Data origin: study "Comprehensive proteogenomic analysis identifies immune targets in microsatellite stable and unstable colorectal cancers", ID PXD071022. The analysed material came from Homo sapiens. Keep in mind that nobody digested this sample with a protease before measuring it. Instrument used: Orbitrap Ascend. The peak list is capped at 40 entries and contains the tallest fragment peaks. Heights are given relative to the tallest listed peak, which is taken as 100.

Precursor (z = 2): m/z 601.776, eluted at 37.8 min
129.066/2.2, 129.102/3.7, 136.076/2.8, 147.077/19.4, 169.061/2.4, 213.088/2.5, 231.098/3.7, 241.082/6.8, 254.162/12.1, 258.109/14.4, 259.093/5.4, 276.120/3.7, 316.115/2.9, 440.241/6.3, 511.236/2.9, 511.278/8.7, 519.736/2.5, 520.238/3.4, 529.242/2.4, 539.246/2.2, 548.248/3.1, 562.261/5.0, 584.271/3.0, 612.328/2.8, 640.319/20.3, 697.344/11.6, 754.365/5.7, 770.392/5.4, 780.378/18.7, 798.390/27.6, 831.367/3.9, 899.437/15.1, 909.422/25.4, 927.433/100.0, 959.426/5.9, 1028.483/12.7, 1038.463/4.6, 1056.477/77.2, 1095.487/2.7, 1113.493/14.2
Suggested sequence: RPWAEGTEEGA
Conf.: confident, 99%
Modified residues: none | Formula: C51H75N15O19 | Calculated monoisotopic mass: 1201.5364 Da | Share of listed intensity explained: 91% | Bonds covered: 9 of 10 | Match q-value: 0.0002 | Protein: Protein OS-9 (OS9, Q13438) | Residues: 597-607 | Precursor neutral mass: 1201.537 Da | Stretches of unproven order: R1-P2
Peak assignments: 147.077 y2 | 276.120 y3 | 254.162 b2 | 440.241 b3 | 511.278 b4 | 640.319 b5 | 697.344 b6 | 798.390 b7 | 927.433 b8 | 1056.477 b9 | 1113.493 b10 | 129.066 y2-H2O | 258.109 y3-H2O | 780.378 b7-H2O | 909.422 b8-H2O | 1038.463 b9-H2O | 519.736 b9-H2O++ | 1095.487 b10-H2O | 548.248 b10-H2O++ | 612.328 a5 | 770.392 a7 | 899.437 a8 | 1028.483 a9 | 213.088 TE-H2O internal | 231.098 TE internal | 241.082 EE-H2O internal | 259.093 EE internal | 316.115 EEG internal